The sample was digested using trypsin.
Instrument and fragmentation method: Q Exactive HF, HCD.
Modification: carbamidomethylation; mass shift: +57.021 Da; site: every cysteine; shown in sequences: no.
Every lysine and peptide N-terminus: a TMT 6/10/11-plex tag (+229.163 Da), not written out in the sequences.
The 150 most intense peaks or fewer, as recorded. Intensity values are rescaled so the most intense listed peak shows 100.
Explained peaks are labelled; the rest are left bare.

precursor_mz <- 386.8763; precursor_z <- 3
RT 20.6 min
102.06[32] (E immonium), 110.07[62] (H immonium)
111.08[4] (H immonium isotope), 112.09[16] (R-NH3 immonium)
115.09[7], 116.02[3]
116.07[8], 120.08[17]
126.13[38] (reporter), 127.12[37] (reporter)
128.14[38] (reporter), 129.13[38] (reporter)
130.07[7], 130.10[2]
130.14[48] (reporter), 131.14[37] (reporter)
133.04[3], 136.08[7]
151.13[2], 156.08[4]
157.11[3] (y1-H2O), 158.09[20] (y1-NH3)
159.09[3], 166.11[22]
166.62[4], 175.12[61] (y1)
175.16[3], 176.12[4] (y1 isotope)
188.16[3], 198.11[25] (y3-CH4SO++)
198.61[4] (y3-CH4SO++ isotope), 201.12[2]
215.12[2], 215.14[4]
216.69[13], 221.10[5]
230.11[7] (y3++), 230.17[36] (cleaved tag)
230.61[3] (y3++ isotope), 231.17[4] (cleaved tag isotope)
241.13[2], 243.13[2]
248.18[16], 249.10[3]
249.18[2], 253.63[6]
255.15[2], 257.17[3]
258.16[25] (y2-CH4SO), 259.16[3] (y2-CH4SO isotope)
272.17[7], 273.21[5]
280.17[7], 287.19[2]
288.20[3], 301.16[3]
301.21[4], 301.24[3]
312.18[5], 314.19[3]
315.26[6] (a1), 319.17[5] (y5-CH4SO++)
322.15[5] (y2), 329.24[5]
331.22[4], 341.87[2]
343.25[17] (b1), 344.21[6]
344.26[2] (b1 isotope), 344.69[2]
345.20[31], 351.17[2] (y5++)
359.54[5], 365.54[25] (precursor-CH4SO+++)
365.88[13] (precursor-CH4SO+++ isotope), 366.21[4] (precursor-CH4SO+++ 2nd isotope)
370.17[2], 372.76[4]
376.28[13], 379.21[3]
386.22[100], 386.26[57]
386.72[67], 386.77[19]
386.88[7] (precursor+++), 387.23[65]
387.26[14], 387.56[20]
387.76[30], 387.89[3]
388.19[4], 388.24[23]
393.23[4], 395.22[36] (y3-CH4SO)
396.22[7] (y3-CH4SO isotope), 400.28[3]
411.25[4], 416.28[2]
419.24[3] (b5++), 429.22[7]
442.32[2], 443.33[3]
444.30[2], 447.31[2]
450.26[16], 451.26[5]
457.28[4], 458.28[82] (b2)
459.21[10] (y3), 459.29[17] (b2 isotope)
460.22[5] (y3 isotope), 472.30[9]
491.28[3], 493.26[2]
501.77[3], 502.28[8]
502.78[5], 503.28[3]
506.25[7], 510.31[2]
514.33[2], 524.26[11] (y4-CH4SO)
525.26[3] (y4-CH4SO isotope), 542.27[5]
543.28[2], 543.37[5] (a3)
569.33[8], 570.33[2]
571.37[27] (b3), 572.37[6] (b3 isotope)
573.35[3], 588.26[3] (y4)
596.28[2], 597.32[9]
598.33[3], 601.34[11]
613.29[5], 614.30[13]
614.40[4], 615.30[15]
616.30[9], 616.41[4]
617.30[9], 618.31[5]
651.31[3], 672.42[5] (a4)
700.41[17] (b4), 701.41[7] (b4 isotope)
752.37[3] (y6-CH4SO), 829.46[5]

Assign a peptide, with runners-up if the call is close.
IDLEHM[Oxidation]R - very high, 99%

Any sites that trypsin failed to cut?
Zero missed sites.

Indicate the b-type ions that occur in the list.
b1, b2, b3, b4 and b5.

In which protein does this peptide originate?
Ras-related protein Rab-28 (Rab28, P51158), residues 131 to 137.

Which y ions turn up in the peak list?
y1, y2, y3, y4 and y5.